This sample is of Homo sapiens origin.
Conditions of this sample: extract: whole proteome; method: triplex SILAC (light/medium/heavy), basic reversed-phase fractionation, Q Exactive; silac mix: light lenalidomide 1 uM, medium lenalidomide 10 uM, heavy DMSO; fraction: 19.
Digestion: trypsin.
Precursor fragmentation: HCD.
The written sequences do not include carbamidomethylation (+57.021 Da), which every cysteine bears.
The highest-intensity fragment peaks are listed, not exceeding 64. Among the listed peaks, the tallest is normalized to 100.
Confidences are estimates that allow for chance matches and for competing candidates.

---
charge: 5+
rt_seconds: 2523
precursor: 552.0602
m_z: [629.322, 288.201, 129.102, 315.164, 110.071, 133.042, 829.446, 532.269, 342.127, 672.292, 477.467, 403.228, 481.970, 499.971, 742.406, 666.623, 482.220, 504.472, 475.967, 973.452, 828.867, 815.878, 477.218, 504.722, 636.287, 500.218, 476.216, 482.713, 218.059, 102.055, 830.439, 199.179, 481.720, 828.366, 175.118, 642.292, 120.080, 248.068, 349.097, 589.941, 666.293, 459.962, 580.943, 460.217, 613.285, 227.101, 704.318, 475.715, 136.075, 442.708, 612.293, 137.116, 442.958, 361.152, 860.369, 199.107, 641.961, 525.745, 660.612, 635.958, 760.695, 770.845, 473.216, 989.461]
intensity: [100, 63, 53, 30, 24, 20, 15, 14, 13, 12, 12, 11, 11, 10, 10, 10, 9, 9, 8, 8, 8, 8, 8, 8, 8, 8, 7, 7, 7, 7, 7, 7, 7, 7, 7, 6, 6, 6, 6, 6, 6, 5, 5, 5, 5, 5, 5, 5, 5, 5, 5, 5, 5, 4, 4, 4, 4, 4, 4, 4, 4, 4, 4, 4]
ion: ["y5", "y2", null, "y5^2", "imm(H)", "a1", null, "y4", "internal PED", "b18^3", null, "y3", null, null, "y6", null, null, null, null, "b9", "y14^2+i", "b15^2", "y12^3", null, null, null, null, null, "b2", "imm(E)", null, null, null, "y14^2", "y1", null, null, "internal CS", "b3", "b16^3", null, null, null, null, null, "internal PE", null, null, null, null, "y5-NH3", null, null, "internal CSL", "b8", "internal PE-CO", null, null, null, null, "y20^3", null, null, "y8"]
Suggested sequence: CGMKPNTAIKPETSDHCSLPEDLR
Certainty: confident
Monoisotopic mass: 2755.2728 Da
Precursor mass error: -3.0 ppm
Cleavages seen: 15 of 23
Source protein: Lysine-specific histone demethylase 2 (KDM1B, Q8NB78)
Residues: 169-192
Residues the ladder does not order: C1-G2, P5-A8, P11-E12, T13-D15, C17-S18